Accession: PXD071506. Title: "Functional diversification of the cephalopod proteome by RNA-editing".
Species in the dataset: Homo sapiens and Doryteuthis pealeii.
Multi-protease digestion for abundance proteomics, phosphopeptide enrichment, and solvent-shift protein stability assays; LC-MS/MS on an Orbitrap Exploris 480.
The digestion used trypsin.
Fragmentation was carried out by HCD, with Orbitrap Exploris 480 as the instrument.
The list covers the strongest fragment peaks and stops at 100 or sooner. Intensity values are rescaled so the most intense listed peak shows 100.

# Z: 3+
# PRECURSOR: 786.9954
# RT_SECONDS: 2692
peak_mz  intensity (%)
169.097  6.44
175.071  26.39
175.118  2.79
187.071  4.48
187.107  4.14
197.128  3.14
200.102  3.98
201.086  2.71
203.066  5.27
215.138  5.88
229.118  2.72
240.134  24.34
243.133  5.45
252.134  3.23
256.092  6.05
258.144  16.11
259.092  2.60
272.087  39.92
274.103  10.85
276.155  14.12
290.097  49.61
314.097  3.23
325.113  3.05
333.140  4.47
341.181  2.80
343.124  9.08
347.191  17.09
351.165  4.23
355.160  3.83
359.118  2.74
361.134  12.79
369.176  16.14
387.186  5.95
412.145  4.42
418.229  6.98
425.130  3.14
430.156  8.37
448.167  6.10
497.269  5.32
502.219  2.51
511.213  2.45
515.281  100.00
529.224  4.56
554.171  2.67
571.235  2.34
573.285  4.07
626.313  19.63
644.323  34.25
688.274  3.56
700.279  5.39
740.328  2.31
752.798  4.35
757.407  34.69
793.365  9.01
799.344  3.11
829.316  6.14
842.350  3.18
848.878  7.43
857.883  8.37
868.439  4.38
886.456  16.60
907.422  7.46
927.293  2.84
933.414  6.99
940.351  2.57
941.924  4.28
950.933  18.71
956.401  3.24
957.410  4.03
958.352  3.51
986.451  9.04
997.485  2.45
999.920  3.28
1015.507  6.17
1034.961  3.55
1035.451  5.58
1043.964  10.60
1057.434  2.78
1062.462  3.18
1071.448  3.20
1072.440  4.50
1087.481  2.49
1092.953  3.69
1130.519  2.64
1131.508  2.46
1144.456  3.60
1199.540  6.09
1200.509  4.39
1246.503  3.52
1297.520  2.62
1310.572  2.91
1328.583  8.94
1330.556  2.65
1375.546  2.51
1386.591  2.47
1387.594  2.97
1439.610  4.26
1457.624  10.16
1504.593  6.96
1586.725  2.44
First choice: SSDASVEKEES(ph)DEEIEPAAEK - 0.99
PTMs: phosphorylation on S11; Formula: C92H148N23O47P; Calculated mass: 2357.9636 Da; Matched intensity: 82%
What each peak is:
* 276.16 = y2
* 347.19 = y3
* 418.23 = y4
* 515.28 = y5
* 258.14 = y5^2+
* 644.32 = y6
* 757.41 = y7
* 886.46 = y8
* 1130.52 = y10
* 1297.52 = y11
* 842.35 = y14^2+
* 956.40 = y16^2+
* 999.92 = y17^2+
* 1092.95 = y19^2+
* 175.07 = b2
* 290.10 = b3
* 361.13 = b4
* 448.17 = b5
* 933.41 = b9
* 1062.46 = b10
* 497.27 = y5-H2O
* 626.31 = y6-H2O
* 868.44 = y8-H2O
* 997.49 = y9-H2O
* 1199.54 = y11-H3PO4
* 1328.58 = y12-H3PO4
* 1457.62 = y13-H3PO4
* 793.37 = y14-H3PO4^2+
* 857.88 = y15-H3PO4^2+
* 907.42 = y16-H3PO4^2+
* 950.93 = y17-H3PO4^2+
* 986.45 = y18-H3PO4^2+
* 1043.96 = y19-H3PO4^2+
* 1087.48 = y20-H3PO4^2+
* 272.09 = b3-H2O
* 343.12 = b4-H2O
* 430.16 = b5-H2O
* 529.22 = b6-H2O
* 1246.50 = b12-H3PO4
* 1375.55 = b13-H3PO4
* 688.27 = b13-H3PO4^2+
* 1504.59 = b14-H3PO4
* 752.80 = b14-H3PO4^2+
* 333.14 = a4
* 169.10 = int. PA
* 187.07 = int. DA
* 187.11 = int. SV
* 201.09 = int. AE
* 203.07 = int. SD
* 215.14 = int. EI-CO
* 229.12 = int. VE
* 240.13 = int. PAA
* 243.13 = int. EI
* 256.09 = int. SDA-H2O
* 259.09 = int. EE
* 274.10 = int. SDA
* 369.18 = int. EPAA
* 387.19 = int. EKE